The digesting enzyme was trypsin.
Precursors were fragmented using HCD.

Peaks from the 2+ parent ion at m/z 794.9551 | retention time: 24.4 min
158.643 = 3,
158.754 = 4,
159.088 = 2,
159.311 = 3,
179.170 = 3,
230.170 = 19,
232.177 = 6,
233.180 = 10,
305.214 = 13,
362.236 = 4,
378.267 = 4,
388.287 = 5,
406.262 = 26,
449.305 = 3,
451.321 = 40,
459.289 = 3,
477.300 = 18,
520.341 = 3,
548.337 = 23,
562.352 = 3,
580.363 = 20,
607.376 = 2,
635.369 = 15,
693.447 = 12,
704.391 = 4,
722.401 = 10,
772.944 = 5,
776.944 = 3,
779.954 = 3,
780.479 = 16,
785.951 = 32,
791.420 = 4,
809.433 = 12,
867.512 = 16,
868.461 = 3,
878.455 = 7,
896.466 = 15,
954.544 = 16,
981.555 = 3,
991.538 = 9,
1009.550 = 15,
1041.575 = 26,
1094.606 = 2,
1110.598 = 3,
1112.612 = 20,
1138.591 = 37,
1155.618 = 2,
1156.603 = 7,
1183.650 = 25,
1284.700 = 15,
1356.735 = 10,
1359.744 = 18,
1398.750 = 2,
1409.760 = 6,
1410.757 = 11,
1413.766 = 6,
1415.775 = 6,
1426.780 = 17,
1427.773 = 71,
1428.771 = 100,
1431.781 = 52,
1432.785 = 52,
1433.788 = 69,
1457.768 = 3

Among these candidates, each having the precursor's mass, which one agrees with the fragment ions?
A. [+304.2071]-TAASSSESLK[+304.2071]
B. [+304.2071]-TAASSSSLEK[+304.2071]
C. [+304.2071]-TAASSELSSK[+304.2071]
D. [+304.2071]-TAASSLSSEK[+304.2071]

Answer: B

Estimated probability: 99%
Labelled peaks:
- y1, 451.321
- y2, 580.363
- y3, 693.447
- y4, 780.479
- y5, 867.512
- y6, 954.544
- y7, 1041.575
- y8, 1112.612
- y9, 1183.650
- b1, 406.262
- b2, 477.300
- b3, 548.337
- b4, 635.369
- b5, 722.401
- b6, 809.433
- b7, 896.466
- b8, 1009.550
- b9, 1138.591
- y2-H2O, 562.352
- y8-H2O, 1094.606
- b2-H2O, 459.289
- b5-H2O, 704.391
- b6-H2O, 791.420
- b7-H2O, 878.455
- b8-H2O, 991.538
- a1, 378.267
- a2, 449.305
- a3, 520.341
- a4, 607.376
- a8, 981.555
- a9, 1110.598
- p-H2O(2+), 785.951
- tag ion, 305.214